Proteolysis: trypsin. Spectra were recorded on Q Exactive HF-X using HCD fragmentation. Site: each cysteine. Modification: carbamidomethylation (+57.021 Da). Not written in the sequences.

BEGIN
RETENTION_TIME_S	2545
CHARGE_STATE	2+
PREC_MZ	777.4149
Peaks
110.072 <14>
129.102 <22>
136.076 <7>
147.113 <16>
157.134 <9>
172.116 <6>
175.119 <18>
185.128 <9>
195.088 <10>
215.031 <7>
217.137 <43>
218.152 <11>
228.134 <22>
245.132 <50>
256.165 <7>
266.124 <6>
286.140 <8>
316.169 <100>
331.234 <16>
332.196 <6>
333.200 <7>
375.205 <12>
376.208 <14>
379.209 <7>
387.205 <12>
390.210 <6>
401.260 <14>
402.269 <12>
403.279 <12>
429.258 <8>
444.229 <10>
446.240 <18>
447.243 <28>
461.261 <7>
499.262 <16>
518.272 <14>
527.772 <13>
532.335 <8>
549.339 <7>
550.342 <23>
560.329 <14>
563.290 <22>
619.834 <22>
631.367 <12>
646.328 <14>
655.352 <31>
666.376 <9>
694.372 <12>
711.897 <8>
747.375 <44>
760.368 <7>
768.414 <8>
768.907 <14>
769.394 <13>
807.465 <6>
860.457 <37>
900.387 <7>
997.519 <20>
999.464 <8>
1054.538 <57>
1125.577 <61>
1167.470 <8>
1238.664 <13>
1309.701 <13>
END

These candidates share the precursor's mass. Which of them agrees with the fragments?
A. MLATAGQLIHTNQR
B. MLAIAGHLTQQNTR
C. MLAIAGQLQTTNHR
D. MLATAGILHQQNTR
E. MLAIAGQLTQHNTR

MLAIAGHLTQQNTR (B). In terms of matched b and y ions, the counts are 10 for A, 21 for B, 15 for C, 11 for D and 16 for E.

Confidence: confident
Peak annotations: 110.07 -> H immonium | 157.13 -> LA-CO internal | 175.12 -> y1 | 185.13 -> LA internal | 195.09 -> GH internal | 217.14 -> a2 | 245.13 -> b2 | 256.17 -> AIA internal | 266.12 -> AGH internal | 316.17 -> b3 | 379.21 -> IAGH internal | 390.21 -> y3 | 401.26 -> a4 | 429.26 -> b4 | 499.26 -> y8²⁺ | 518.27 -> y4 | 527.77 -> y9²⁺ | 563.29 -> y10²⁺ | 619.83 -> y11²⁺ | 646.33 -> y5 | 655.35 -> y12²⁺ | 666.38 -> a7 | 694.37 -> b7 | 711.90 -> y13²⁺ | 747.38 -> y6 | 768.41 -> prec-H2O²⁺ | 768.91 -> prec-NH3²⁺ | 860.46 -> y7 | 997.52 -> y8 | 1054.54 -> y9 | 1125.58 -> y10 | 1238.66 -> y11 | 1309.70 -> y12